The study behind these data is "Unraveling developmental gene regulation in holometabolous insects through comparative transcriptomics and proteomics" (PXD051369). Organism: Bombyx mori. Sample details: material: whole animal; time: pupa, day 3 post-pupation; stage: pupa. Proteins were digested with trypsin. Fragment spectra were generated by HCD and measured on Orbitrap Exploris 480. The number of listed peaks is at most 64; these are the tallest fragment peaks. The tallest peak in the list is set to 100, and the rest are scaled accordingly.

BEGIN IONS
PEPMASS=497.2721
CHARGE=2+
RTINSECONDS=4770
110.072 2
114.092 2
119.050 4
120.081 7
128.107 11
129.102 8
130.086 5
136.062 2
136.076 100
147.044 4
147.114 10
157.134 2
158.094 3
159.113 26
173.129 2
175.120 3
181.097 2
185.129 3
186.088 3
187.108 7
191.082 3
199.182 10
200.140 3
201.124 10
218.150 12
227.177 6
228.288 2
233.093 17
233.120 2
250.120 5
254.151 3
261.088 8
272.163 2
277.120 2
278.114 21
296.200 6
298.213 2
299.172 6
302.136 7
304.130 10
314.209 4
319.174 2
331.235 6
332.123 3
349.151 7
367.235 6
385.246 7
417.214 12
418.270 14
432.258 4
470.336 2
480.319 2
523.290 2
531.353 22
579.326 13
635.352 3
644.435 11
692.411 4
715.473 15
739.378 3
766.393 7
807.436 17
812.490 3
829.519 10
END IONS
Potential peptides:
1. SVDIFLSGR (0.99)
PTMs: none
Elemental formula: C44H72N12O14
Calculated monoisotopic mass: 992.5291 Da
Error: +0.6 ppm
Matched intensity: 18%
Backbone bonds with an ion: 6 of 8
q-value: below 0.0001
Neutral mass: 992.530 Da
Order taken from the database: S1-V2, S7-G8
Peaks accounted for:
- 120.081: imm F
- 158.094: y1-NH3
- 159.113: a2
- 175.120: y1
- 187.108: b2
- 302.136: b3
- 319.174: y3
- 432.258: y4
- 579.326: y5
- 692.411: y6
- 807.436: y7
Probably co-isolated: YNALLSLAK (2+), giving y1 147.114, y2 218.150, b2 278.114, y3 331.235, b3 349.151, y4 418.270, y5 531.353, y6 644.435, y7 715.473, y8 829.519